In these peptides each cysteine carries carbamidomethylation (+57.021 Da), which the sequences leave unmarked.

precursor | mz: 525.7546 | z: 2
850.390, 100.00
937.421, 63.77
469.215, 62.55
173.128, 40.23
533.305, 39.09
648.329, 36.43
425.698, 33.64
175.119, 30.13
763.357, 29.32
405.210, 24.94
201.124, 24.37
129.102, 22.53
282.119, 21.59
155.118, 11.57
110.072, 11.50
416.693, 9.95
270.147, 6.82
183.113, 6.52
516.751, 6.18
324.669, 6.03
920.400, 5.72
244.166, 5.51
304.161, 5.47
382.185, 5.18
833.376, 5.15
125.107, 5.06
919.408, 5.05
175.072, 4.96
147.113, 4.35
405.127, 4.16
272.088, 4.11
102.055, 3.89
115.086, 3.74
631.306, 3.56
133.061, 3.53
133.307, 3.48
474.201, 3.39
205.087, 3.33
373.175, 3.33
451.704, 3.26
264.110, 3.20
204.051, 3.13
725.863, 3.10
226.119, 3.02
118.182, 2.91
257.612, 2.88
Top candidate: LSSDDKTER
Confidence in the match: firm
Mass error: -4.1 ppm; Intensity explained: 81%; Source protein: Biorientation of chromosomes in cell division protein 1-like 1 (BOD1L1, Q8NFC6); Protein's organism: Homo sapiens; Residues the ladder does not order: none
Assignments: [(102.055, "imm E"), (173.128, "a2"), (175.072, "int(SS)"), (175.119, "y1"), (183.113, "b2-H2O"), (201.124, "b2"), (270.147, "b3-H2O"), (304.161, "y2"), (324.669, "y5++"), (373.175, "y6-H2O++"), (382.185, "y6++"), (405.127, "int(SSDD)"), (405.210, "y3"), (416.693, "y7-H2O++"), (425.698, "y7++"), (469.215, "y8++"), (516.751, "precursor-H2O++"), (533.305, "y4"), (631.306, "y5-NH3"), (648.329, "y5"), (763.357, "y6"), (850.390, "y7"), (919.408, "y8-H2O"), (920.400, "y8-NH3"), (937.421, "y8")]

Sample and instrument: Biological source: Homo sapiens. Sample details: material: cell line; strain: PEO4. The proteins were cleaved with trypsin. Dissociation method: HCD.